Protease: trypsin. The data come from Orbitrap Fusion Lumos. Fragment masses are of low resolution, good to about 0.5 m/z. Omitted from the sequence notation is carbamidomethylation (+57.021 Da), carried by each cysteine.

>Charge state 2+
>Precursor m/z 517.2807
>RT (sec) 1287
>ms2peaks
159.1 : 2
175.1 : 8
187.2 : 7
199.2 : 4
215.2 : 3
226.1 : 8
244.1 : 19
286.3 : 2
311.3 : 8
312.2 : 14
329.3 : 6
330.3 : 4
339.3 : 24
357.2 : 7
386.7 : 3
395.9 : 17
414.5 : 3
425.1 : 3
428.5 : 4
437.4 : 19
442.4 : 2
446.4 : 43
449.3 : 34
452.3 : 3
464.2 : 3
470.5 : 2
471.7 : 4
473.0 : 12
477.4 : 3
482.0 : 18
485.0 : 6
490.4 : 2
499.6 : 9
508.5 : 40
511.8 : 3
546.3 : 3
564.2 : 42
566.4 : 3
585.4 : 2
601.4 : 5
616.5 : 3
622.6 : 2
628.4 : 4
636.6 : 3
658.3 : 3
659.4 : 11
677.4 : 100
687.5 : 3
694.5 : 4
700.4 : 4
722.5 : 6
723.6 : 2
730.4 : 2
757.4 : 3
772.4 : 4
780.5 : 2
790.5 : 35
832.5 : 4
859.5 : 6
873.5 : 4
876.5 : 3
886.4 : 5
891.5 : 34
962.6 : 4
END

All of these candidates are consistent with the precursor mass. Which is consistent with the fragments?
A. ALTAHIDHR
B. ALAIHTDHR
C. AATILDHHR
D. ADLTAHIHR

Answer C: AATILDHHR. b and y ions with a match: 11 for A, 7 for B, 18 for C and 8 for D.

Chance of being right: 0.99
Ion assignments: {"175.1": "y1", "312.2": "y2", "449.3": "y3", "564.2": "y4", "677.4": "y5", "790.5": "y6", "395.9": "y6 2+", "891.5": "y7", "446.4": "y7 2+", "962.6": "y8", "482.0": "y8 2+", "244.1": "b3", "357.2": "b4", "585.4": "b6", "722.5": "b7", "859.5": "b8", "546.3": "y4-H2O", "659.4": "y5-H2O", "772.4": "y6-H2O", "873.5": "y7-H2O", "437.4": "y7-H2O 2+", "473.0": "y8-H2O 2+", "226.1": "b3-H2O", "452.3": "b5-H2O", "329.3": "a4", "442.4": "a5", "694.5": "a7", "339.3": "y5 2+ or b4-H2O", "508.5": "precursor-H2O 2+", "723.6": "b7 isotope"}